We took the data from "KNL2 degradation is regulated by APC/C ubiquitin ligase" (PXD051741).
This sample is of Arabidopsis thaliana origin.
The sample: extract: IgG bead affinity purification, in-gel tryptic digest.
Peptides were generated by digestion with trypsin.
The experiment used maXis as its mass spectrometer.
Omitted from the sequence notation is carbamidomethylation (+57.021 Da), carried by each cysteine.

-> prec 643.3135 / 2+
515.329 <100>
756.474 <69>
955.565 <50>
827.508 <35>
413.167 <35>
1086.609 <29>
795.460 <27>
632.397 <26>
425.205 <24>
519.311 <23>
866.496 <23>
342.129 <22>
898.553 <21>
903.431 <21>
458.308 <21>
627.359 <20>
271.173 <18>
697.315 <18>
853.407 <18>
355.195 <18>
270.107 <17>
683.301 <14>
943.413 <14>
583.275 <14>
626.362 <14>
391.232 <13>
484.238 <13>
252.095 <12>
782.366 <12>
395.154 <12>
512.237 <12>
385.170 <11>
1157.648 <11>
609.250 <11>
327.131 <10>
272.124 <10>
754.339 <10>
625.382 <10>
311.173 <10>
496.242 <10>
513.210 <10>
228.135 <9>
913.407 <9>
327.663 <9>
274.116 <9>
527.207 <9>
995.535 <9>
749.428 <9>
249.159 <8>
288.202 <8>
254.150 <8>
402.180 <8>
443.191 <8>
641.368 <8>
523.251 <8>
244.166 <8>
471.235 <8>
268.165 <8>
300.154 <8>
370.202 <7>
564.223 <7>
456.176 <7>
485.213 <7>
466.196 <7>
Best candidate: DPGIPNDWPFK (0.90)
Mass error: -1.1 ppm | Share of listed intensity explained: 6% | Bonds covered: 3 of 10
Peak identities: 252.095: b3-H2O; 270.107: b3; 391.232: y3; 903.431: y7